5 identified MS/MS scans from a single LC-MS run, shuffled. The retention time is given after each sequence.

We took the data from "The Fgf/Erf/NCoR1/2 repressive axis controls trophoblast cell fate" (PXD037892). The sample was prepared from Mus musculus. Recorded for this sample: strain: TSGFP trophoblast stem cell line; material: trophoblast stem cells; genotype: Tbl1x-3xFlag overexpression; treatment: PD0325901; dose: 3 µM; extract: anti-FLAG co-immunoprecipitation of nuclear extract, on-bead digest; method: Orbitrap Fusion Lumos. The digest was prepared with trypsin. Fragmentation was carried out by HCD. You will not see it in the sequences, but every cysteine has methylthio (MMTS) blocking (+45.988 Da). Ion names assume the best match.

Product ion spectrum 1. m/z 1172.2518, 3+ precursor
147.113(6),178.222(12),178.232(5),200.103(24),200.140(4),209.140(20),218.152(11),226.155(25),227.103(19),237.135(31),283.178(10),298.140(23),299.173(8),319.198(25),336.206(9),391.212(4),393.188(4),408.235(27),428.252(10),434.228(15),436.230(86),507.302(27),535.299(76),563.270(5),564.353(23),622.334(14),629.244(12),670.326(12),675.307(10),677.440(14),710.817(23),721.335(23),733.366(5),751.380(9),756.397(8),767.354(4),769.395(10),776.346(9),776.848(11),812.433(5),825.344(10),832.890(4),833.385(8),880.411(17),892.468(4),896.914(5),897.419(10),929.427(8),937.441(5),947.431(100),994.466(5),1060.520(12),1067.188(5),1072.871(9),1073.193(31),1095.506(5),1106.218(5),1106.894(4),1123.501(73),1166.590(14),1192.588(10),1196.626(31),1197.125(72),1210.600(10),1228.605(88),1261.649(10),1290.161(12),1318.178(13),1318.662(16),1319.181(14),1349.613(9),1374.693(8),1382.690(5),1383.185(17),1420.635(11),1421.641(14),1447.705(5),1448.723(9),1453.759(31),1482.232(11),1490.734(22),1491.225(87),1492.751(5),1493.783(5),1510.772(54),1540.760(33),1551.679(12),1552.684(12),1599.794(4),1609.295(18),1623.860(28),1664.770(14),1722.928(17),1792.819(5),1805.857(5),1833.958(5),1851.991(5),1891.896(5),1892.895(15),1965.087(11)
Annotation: 147.113 [y1]; 218.152 [y2]; 319.198 [y3]; 434.228 [y4]; 563.270 [y5]; 721.335 [y7]; 947.431 [y9]; 1060.520 [y10]; 1228.605 [y12]; 1453.759 [y14]; 1510.772 [y15]; 1623.860 [y16]; 812.433 [y16(2+)]; 1722.928 [y17]; 1196.626 [y23(2+)]; 1318.178 [y26(2+)]; 1382.690 [y27(2+)]; 1490.734 [y29(2+)]; 1072.871 [y31(3+)]; 200.103 [b2]; 299.173 [b3]; 436.230 [b4]; 535.299 [b5]; 622.334 [b6]; 751.380 [b7]; 880.411 [b8]; 937.441 [b9]; 994.466 [b10]; 1123.501 [b11]; 1349.613 [b13]; 675.307 [b13(2+)]; 1420.635 [b14]; 710.817 [b14(2+)]; 1551.679 [b15]; 776.346 [b15(2+)]; 1664.770 [b16]; 832.890 [b16(2+)]; 1792.819 [b17]; 896.914 [b17(2+)]; 1891.896 [b18]; 1192.588 [b23(2+)]; 200.140 [y2-18]; 929.427 [y9-18]; 1210.600 [y12-18]; 1492.751 [y15-18]; 1833.958 [y18-17]; 1482.232 [y29-17(2+)]; 1599.794 [y31-18(2+)]; 733.366 [b7-18]; 408.235 [a4]; 507.302 [a5]; 1095.506 [a11]; 1166.590 [precursor-17(3+)]; 209.140 [int VH-28]; 226.155 [int PK]; 227.103 [int EP]; 237.135 [int VH]; 283.178 [int GPK]; 298.140 [int PEA]; 336.206 [int VHV]; 629.244 [int PEGTED]; 670.326 [int PEAMLQ]; 776.848 [b15(2+) M+1]; 897.419 [b17(2+) M+1]; 1197.125 [y23(2+) M+1]; 1383.185 [y27(2+) M+1]; 1421.641 [b14 M+1]; 1552.684 [b15 M+1]
Matches:
1) AQVHVSEEGGEPEAMLQVLGPKPALPEGTEDTAK (99%)
Recorded at 127.6 min

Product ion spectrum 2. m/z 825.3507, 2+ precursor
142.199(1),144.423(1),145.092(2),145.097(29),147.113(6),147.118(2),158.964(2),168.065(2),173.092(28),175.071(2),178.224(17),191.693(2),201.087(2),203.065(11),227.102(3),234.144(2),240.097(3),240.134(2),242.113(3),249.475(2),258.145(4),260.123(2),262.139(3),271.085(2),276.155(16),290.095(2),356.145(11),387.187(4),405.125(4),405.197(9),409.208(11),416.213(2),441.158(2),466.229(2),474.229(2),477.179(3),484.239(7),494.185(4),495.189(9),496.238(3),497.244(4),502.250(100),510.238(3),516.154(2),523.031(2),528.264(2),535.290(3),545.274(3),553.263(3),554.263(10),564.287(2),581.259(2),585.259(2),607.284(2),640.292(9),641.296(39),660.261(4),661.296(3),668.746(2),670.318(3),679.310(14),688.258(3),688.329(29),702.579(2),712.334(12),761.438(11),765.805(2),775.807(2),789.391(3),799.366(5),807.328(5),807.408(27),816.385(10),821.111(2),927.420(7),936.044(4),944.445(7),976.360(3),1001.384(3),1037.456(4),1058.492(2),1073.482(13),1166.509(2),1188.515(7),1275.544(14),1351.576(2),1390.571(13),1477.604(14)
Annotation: 147.113 [y1]; 276.155 [y2]; 405.197 [y3]; 502.250 [y4]; 688.329 [y5]; 816.385 [y6]; 944.445 [y7]; 1073.482 [y8]; 1188.515 [y9]; 1275.544 [y10]; 1390.571 [y11]; 1477.604 [y12]; 173.092 [b2]; 260.123 [b3]; 258.145 [y2-18]; 387.187 [y3-18]; 484.239 [y4-18]; 670.318 [y5-18]; 799.366 [y6-17]; 927.420 [y7-17]; 242.113 [b3-18]; 145.097 [a2]; 175.071 [int SD-28]; 203.065 [int SD]; 227.102 [int PE]; 290.095 [int SDS]; 356.145 [int PEE]; 405.125 [int SDSD]
Matches:
1) TASDSDEQQWPEEK (99%)
Recorded at 63.2 min

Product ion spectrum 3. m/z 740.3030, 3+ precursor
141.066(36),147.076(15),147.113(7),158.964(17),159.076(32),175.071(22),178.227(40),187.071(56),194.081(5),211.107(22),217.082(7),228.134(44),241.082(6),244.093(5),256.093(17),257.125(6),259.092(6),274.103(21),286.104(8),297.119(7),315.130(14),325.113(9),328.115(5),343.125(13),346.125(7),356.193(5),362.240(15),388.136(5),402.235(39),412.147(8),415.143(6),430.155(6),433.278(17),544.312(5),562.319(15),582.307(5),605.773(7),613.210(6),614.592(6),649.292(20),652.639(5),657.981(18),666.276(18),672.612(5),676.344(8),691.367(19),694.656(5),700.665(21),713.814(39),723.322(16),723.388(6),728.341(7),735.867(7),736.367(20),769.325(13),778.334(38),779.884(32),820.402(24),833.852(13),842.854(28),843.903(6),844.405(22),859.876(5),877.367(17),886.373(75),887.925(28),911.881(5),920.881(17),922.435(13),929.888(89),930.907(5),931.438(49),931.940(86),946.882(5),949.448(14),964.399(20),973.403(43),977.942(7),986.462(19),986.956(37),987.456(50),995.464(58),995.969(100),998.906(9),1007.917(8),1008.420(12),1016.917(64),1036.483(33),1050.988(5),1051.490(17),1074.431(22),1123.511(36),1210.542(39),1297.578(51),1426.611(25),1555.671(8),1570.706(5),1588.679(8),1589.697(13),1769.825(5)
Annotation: 147.113 [y1]; 362.240 [y3]; 433.278 [y4]; 562.319 [y5]; 691.367 [y6]; 820.402 [y7]; 949.448 [y8]; 1036.483 [y9]; 1123.511 [y10]; 1210.542 [y11]; 605.773 [y11(2+)]; 1297.578 [y12]; 649.292 [y12(2+)]; 1426.611 [y13]; 713.814 [y13(2+)]; 1555.671 [y14]; 778.334 [y14(2+)]; 842.854 [y15(2+)]; 886.373 [y16(2+)]; 929.888 [y17(2+)]; 973.403 [y18(2+)]; 1016.917 [y19(2+)]; 1074.431 [y20(2+)]; 187.071 [b2]; 274.103 [b3]; 544.312 [y5-18]; 931.438 [y8-18]; 769.325 [y14-18(2+)]; 833.852 [y15-18(2+)]; 877.367 [y16-18(2+)]; 920.881 [y17-18(2+)]; 964.399 [y18-18(2+)]; 1007.917 [y19-18(2+)]; 256.093 [b3-18]; 343.125 [b4-18]; 430.155 [b5-18]; 159.076 [a2]; 147.076 [int SS-28]; 175.071 [int SS]; 217.082 [int SE]; 241.082 [int EE-18]; 259.092 [int EE]; 328.115 [int SEE-18]; 346.125 [int SEE]; 388.136 [int EEE]; 1008.420 [y19-18(2+) M+1]
Matches:
1) ADSSSSEEESSSSEEEEASKK (99%)
Recorded at 27.0 min

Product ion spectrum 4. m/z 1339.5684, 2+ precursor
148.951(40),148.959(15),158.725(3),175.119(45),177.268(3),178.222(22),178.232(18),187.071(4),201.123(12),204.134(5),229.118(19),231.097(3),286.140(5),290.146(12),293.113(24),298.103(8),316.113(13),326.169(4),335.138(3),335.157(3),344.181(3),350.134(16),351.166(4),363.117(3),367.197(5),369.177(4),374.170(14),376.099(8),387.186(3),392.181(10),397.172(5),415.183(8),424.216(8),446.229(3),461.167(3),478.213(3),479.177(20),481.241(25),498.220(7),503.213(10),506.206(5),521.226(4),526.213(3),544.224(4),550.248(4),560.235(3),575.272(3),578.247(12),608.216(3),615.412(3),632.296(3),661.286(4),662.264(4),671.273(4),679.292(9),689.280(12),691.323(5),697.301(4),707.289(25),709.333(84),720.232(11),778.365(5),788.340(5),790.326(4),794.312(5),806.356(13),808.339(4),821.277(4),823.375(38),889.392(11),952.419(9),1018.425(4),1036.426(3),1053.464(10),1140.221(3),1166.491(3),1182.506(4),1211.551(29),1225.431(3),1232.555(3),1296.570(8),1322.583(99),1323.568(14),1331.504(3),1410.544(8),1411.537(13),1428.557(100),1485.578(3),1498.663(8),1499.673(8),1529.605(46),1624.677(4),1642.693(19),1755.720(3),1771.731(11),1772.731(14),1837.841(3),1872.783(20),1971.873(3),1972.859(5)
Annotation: 204.134 [y2]; 367.197 [y3]; 424.216 [y4]; 481.241 [y5]; 709.333 [y7]; 823.375 [y8]; 952.419 [y9]; 1053.464 [y10]; 1182.506 [y11]; 1331.504 [y12]; 1428.557 [y13]; 1529.605 [y14]; 1642.693 [y15]; 1771.731 [y16]; 1872.783 [y17]; 229.118 [b2]; 392.181 [b3]; 521.226 [b4]; 578.247 [b5]; 707.289 [b6]; 806.356 [b7]; 1410.544 [y13-18]; 1411.537 [y13-17]; 1624.677 [y15-18]; 374.170 [b3-18]; 503.213 [b4-18]; 560.235 [b5-18]; 689.280 [b6-18]; 788.340 [b7-18]; 889.392 [b8-18]; 201.123 [a2]; 550.248 [a5]; 679.292 [a6]; 778.365 [a7]; 187.071 [int EG]; 231.097 [int TE]; 286.140 [int GEV]; 293.113 [int YE]; 298.103 [int EGE-18]; 316.113 [int EGE]; 326.169 [int TEL-18]; 344.181 [int TEL]; 350.134 [int YEG]; 376.099 [int PCE]; 387.186 [int GEVT]; 415.183 [int EGEV]; 479.177 [int YEGE]; 506.206 [int PMGGY]; 720.232 [int PCETEN]; 1772.731 [y16 M+1]
Matches:
1) EVYEGEVTELTPCETENPMGGYGK (99%)
Recorded at 149.9 min

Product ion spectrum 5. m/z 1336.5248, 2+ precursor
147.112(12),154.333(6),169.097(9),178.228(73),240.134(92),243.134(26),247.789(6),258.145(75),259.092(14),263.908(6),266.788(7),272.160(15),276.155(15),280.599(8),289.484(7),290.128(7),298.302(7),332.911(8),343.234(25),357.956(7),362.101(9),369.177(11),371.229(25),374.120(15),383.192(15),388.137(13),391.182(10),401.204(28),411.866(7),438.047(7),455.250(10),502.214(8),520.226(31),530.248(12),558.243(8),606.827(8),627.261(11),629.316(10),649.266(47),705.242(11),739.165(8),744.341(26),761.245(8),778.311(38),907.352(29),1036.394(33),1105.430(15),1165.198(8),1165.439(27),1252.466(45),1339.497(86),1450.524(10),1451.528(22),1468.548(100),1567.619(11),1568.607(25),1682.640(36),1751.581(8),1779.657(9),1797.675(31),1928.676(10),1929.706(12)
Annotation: 147.112 [y1]; 276.155 [y2]; 391.182 [y3]; 520.226 [y4]; 649.266 [y5]; 778.311 [y6]; 907.352 [y7]; 1036.394 [y8]; 1165.439 [y9]; 1252.466 [y10]; 1339.497 [y11]; 1468.548 [y12]; 1567.619 [y13]; 1682.640 [y14]; 1797.675 [y15]; 258.145 [b3]; 371.229 [b4]; 629.316 [b6]; 744.341 [b7]; 1105.430 [b10]; 502.214 [y4-18]; 1450.524 [y12-18]; 1451.528 [y12-17]; 1779.657 [y15-18]; 169.097 [b2-18]; 240.134 [b3-18]; 343.234 [a4]; 243.134 [int LE]; 259.092 [int EE]; 272.160 [int SAL]; 362.101 [int DMD]; 374.120 [int EED]; 388.137 [int EEE]; 401.204 [int SALE]
Matches:
1) VSALEEDMDDVESSEEEEEEDEK (99%)
Recorded at 133.2 min